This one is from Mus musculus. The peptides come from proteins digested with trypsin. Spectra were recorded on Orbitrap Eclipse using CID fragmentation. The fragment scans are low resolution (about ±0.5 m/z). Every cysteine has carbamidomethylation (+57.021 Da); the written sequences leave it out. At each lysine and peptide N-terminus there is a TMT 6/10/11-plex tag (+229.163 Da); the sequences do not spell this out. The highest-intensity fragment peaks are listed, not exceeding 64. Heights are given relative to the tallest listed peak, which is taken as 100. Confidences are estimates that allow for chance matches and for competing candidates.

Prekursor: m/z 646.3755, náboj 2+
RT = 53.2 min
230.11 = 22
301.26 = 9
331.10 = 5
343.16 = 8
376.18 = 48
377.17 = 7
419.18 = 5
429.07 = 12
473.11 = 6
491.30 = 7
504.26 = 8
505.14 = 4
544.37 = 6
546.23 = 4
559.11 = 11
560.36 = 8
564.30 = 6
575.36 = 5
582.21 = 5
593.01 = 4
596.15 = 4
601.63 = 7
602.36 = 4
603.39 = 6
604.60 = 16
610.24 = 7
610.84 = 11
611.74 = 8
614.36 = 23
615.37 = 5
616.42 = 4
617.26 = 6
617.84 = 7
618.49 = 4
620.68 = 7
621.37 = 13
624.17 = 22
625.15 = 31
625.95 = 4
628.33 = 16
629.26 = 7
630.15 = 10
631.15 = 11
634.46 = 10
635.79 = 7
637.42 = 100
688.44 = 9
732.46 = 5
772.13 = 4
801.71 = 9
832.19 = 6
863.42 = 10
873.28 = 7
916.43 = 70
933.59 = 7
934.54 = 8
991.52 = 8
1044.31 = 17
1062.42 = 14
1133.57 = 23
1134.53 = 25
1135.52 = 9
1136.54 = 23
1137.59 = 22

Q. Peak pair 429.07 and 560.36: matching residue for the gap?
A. The gap equals 131.29 and corresponds to methionine (M), which has a residue mass of 131.04.

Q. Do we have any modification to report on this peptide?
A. Modifications to report: none.

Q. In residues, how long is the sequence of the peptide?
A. Residue count: 7.

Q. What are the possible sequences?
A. AQMQIDK (99%)

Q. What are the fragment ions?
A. 376.18 y1, 491.30 y2, 732.46 y4, 863.42 y5, 991.52 y6, 301.26 b1, 429.07 b2, 560.36 b3, 688.44 b4, 916.43 b6, 637.42 prec-H2O++, 377.17 y1 13C

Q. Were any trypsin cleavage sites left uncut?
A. The peptide contains none.

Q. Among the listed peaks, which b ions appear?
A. b1, b2, b3, b4 and b6.

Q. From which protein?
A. UPF0606 protein KIAA1549 (Kiaa1549, Q68FD9), residues 1557 to 1563; number of other genes with the same peptide: 1.